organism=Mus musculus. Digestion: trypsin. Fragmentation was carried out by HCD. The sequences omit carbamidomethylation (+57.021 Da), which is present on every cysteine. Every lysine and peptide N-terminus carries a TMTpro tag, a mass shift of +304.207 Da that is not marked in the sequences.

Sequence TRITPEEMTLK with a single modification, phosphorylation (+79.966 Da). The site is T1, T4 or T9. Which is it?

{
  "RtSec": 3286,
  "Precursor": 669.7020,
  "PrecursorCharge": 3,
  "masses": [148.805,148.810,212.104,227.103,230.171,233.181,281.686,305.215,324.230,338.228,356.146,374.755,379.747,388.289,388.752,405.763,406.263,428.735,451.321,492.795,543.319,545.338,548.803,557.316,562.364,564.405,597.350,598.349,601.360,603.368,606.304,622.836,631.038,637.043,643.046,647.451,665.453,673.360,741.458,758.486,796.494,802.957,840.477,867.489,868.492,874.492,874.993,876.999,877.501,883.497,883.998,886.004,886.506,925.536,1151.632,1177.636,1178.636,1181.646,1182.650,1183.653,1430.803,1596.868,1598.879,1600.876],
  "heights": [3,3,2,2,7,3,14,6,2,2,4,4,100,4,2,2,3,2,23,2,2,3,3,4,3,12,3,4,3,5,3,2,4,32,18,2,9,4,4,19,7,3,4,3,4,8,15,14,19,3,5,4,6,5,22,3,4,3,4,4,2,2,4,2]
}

Putting the modification on T4 matches b(2)^2 at 281.686, b(1) at 406.263 and b(2) at 562.364; putting it on T1 does not. Fits T4, not T9: y(3) at 665.453, y(4) at 796.494 and y(7) at 1151.632. The modified residue is T4: TRIT[+79.9663]PEEMTLK.

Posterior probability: 99%
Peak assignments:
227.103: internal PE
281.686: b(2)^2
305.215: cleaved tag
338.228: b(3)^2
356.146: internal PEE
379.747: b(4)-H3PO4^2
406.263: b(1)
428.735: b(4)^2
451.321: y(1)
492.795: b(6)-H3PO4^2
545.338: b(2)-NH3
557.316: b(7)-H3PO4^2
562.364: b(2)
564.405: y(2)
606.304: b(7)^2
622.836: b(8)-H3PO4^2
637.043: parent-H3PO4^3
647.451: a(3)
665.453: y(3)
673.360: b(9)-H3PO4^2
758.486: b(4)-H3PO4
796.494: y(4)
925.536: y(5)
1151.632: y(7)